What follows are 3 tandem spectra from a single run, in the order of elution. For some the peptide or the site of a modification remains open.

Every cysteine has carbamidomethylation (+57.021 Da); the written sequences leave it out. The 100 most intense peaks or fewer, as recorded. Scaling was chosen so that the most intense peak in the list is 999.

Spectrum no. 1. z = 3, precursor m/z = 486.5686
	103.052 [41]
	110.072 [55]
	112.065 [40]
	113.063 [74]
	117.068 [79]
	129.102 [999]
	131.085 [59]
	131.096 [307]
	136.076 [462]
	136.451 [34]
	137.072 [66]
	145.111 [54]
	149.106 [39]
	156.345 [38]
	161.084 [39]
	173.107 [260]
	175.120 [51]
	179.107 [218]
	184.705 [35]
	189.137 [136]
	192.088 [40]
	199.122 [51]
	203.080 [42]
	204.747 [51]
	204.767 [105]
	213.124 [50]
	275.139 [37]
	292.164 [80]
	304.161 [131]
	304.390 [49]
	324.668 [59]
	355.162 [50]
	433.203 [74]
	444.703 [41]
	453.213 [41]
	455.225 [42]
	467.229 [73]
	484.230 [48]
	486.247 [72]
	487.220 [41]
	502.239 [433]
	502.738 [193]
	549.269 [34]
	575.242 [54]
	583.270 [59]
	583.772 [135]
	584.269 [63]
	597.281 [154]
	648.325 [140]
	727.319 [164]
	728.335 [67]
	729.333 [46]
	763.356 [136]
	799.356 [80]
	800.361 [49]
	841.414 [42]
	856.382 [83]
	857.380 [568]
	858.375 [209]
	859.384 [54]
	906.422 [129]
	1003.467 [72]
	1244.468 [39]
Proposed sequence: YKYPE(+14.02)DSKEER (high, 90%)
Elemental formula: C64H96N16O23 | Precursor mass error: +0.4 ppm | Organism: Anopheles gambiae
Peaks accounted for:
  136.076 imm. Y
  502.239 y8++
  502.738 y8++ isotope
  648.325 y5
  763.356 y6
  583.772 y9++
  304.161 y2
  906.422 y7
  292.164 b2
  433.203 y3
  1003.467 y8
  584.269 y9++ isotope
  324.668 y5++
  175.120 y1
  455.225 b3
  444.703 y7-H2O++
  275.139 b2-NH3

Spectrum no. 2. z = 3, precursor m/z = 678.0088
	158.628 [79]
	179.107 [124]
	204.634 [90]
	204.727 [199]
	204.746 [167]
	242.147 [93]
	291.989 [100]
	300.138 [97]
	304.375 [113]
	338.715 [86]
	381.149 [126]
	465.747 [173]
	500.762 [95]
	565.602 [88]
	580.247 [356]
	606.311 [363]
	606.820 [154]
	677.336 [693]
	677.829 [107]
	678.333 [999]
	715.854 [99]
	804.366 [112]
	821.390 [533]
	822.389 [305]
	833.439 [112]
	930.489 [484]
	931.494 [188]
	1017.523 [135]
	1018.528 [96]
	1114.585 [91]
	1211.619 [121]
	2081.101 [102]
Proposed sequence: LQAQHQDPPSPSQE(+14.02)QSIK (very low, 35%); else something unlisted (moderate, 65%)
Peaks accounted for:
  821.390 b7
  930.489 y8
  606.311 y11++
  822.389 b7 isotope
  931.494 y8 isotope
  465.747 y8++
  1017.523 y9
  381.149 int. HQD
  1211.619 y11
  804.366 b7-NH3
  833.439 y7
  1018.528 y9 isotope
  242.147 b2
  1114.585 y10

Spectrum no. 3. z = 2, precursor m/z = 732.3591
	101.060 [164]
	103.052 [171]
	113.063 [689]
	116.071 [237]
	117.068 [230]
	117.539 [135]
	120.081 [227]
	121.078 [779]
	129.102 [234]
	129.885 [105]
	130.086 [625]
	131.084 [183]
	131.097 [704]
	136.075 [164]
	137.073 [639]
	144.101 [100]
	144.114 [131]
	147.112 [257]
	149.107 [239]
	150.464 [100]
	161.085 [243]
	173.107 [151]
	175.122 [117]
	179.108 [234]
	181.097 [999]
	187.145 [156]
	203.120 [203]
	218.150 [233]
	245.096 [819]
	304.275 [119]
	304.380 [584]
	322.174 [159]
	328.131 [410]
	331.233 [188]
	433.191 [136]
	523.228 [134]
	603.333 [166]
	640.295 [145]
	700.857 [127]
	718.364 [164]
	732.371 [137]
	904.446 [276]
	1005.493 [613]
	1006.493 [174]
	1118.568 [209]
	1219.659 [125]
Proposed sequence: M(+15.99)PTLTWDE(+14.02)ELAK (low, 45%); else M(+15.99)PTLTWDEE(+14.02)LAK (low, 45%)
Localization is not certain.
Peaks accounted for for the first candidate:
  181.097 b2-CH4SO
  245.096 b2
  130.086 y1-NH3
  1005.493 y8
  328.131 b3-H2O
  904.446 y7
  147.112 y1
  129.102 y1-H2O
  218.150 y2
  1118.568 y9
  331.233 y3
  1006.493 y8 isotope
  603.333 y5
  718.364 y6

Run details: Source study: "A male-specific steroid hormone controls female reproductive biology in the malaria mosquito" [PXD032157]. Source species: Anopheles gambiae str. PEST. The study asks which steroid hormones control female post-mating biology in Anopheles gambiae and identifies a male-specific ecdysteroid (3D20E) and its activating phosphatase. For proteomics, 15N-labelled virgin females were mated to unlabelled males, and female atria were collected at 3, 12 and 24 hours post-mating, alongside virgin atria and virgin male accessory glands, to identify male ejaculate proteins. Soluble (supernatant) and insoluble (pellet) fractions were analysed separately. Recorded for this sample: material: female atrium (lower reproductive tract); treatment: mated to unlabelled male; time: 24 hours post-mating; extract: pellet (insoluble fraction). Protease used: trypsin. The mass spectrometer used was Q Exactive HF, with HCD as the fragmentation method.